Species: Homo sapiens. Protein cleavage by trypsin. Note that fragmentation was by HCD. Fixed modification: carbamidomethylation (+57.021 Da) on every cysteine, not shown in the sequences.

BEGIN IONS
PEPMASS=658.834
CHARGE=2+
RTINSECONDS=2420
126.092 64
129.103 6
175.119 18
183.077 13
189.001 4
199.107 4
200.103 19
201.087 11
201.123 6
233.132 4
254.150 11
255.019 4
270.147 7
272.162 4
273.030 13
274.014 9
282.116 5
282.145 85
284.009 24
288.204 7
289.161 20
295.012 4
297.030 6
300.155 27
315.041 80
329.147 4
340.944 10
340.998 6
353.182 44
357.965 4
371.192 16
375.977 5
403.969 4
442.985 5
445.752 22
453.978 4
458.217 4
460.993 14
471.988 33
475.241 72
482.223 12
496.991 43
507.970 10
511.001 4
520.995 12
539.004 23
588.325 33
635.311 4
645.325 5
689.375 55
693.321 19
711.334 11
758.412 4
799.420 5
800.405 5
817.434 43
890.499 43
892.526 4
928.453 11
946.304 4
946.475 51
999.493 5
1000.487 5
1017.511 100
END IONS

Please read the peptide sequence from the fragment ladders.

A precursor at m/z 658.834 with charge 2+ means a neutral mass of 1315.653 Da.

The y-ion series, read from the C-terminus, with a start of 19.018 (water plus a proton):
y1 175.119: +156.101 = R
y2 289.161: +114.042 = N
y3 475.241: +186.080 = W
y4 588.325: +113.084 = L/I
y5 689.375: +101.050 = T
y6 817.434: +128.059 = Q
y7 946.475: +129.041 = E
y8 1017.511: +71.036 = A
Remaining mass between the last y ion and MH+: 299.15 = a gap that may be L/I + W (this step gives no order)

b series, N-terminal end first, starting from the mass of a proton (1.007):
b2 300.155: +299.148 = a gap that may be L/I + W (this step gives no order)
b3 371.192: +71.037 = A

The steps fix <gap 299.148>AEQTLWNR, where a mass stands for residues that they leave open. Any L could be I.

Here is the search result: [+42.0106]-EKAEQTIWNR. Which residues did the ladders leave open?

299.148 = [+42.0106]-EK (calculated 299.148)
Peptide mass: 1315.652 Da (calculated).

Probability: 98%
Fragment assignments:
175.119 y1
289.161 y2
475.241 y3
588.325 y4
689.375 y5
817.434 y6
946.475 y7
1017.511 y8
300.155 b2
371.192 b3
458.217 y3-NH3
799.420 y6-H2O
800.405 y6-NH3
928.453 y7-H2O
999.493 y8-H2O
1000.487 y8-NH3
282.145 b2-H2O
353.182 b3-H2O
482.223 b4-H2O
711.334 b6-H2O
272.162 a2
183.077 internal AE-H2O
201.087 internal AE
329.147 internal AEQ